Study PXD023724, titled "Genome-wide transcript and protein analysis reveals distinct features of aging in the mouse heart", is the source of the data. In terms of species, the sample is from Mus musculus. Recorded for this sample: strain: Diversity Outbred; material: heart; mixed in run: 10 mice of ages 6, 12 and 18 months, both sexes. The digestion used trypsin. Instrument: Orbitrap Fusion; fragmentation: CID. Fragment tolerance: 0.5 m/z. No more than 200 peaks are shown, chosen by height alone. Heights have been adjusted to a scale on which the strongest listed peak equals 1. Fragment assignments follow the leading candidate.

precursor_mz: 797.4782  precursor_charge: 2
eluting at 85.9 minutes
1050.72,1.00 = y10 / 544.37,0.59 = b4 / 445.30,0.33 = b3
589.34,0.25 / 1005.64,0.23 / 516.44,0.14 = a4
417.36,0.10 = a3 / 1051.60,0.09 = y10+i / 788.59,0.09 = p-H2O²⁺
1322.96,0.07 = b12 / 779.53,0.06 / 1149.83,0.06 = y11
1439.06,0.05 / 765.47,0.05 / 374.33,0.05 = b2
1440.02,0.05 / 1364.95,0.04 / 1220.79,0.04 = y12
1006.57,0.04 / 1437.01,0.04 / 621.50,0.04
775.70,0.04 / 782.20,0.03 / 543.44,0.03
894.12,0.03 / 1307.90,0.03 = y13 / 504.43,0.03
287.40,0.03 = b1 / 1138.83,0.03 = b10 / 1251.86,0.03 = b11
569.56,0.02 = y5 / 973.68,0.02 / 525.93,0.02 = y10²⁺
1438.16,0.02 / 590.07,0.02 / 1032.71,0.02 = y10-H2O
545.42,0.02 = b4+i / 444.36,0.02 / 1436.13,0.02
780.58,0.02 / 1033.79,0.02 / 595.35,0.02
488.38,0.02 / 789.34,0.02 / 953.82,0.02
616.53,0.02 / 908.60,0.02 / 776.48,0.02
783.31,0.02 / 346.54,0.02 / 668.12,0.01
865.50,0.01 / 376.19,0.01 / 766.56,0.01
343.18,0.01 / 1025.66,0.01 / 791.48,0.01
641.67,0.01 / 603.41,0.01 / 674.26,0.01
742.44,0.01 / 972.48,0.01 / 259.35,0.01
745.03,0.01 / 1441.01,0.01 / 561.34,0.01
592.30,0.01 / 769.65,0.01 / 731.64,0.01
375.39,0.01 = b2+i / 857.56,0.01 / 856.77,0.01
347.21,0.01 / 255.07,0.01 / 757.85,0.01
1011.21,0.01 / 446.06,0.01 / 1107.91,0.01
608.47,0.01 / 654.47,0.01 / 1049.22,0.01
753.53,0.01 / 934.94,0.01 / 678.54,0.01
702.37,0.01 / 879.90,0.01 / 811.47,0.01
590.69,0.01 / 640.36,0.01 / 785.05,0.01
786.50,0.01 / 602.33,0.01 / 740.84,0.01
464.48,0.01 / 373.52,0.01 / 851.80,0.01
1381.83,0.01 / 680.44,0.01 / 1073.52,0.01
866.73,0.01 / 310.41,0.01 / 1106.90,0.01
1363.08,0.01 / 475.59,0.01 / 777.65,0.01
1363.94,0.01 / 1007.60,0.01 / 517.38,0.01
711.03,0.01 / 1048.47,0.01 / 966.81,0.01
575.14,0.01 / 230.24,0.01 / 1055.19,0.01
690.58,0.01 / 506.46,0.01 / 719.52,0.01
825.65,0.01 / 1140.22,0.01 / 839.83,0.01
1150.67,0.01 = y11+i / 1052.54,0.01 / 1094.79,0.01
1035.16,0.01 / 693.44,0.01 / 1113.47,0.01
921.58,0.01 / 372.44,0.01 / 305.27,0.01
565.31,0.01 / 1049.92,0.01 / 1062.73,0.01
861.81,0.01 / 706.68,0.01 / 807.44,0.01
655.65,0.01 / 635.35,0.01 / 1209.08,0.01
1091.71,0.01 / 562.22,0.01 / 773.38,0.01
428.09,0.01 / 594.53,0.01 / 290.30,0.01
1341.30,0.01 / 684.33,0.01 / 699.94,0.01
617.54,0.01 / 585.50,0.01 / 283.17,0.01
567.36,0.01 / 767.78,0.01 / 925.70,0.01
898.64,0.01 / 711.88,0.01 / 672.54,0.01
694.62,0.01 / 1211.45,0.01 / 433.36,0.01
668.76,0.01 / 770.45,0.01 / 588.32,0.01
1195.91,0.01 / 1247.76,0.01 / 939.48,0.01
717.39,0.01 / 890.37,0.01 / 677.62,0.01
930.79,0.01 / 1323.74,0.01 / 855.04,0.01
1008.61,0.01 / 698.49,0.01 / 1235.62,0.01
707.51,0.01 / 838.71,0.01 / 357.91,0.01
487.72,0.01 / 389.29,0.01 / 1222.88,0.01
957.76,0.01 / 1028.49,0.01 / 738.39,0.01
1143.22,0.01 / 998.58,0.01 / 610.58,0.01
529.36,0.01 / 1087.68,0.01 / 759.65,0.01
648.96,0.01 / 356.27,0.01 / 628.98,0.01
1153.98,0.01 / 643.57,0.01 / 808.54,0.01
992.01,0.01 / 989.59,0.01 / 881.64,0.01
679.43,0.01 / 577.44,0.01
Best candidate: [+229.1629]-GSAVPPSTVLLAPR (near certain)
Modified residues: a TMT 6/10/11-plex tag on the N-terminus | Calculated monoisotopic mass: 1592.9453 Da | Matched intensity: 54% | Bond coverage: 8 of 13 | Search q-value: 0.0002 | Observed mass: 1592.942 Da | Order not fixed by the main ion series: P5-V9, P13-R14